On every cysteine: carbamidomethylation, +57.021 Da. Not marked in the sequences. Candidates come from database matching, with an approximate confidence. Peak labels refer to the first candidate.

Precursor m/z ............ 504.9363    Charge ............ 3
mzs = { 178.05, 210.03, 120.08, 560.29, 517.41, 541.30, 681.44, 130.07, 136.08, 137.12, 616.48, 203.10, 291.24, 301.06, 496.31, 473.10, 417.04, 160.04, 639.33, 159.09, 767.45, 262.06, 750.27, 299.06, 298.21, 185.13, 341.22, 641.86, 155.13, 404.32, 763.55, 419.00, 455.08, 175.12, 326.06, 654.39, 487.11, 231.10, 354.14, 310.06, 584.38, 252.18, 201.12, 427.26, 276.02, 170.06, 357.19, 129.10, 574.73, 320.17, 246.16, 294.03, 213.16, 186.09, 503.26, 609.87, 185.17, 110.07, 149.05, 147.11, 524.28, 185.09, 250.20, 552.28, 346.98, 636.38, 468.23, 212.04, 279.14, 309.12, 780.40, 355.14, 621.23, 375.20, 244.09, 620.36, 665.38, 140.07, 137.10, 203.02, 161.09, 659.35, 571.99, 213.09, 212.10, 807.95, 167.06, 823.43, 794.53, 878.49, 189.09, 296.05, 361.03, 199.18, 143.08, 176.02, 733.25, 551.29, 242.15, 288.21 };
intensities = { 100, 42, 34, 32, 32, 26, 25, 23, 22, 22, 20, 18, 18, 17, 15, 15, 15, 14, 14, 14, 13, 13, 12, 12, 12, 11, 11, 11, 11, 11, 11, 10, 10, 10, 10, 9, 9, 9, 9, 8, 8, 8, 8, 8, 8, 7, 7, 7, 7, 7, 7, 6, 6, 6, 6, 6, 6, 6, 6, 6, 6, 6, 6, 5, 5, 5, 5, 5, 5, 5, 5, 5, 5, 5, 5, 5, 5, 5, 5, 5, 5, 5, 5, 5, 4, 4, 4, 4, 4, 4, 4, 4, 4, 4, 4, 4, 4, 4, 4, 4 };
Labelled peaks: 155.13 y1 +K(+8.01), 291.24 y2 +K(+8.01), 404.32 y3 +I, 517.41 y4 +L, 616.48 y5 +V, 763.55 y6 +F, 641.86 y10++, 231.10 b2 +TE, 621.23 b5 +M(+15.99)EN, 750.27 b6 +E, 137.12 y1-H2O, 609.87 y10-CH4SO++, 213.09 b2-H2O, 733.25 b6-NH3, 203.10 a2, 120.08 Imm-F
Assignment: TEM(+15.99)ENEFVLIK(+8.01)K(+8.01)
Reliability: 99%
PTMs: oxidation on M3, a heavy SILAC label on K11 and a heavy SILAC label on K12; Monoisotopic mass: 1511.7876 Da; Precursor mass error: -0.4 ppm; Intensity explained: 22%; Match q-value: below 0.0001; Organism: Homo sapiens; Residues the ladder does not order: T1-E2, M3-N5

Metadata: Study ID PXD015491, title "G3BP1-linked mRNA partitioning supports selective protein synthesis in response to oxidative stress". Source organism: Homo sapiens. The peptides result from digestion with trypsin. These are HCD spectra acquired on Orbitrap Fusion Lumos.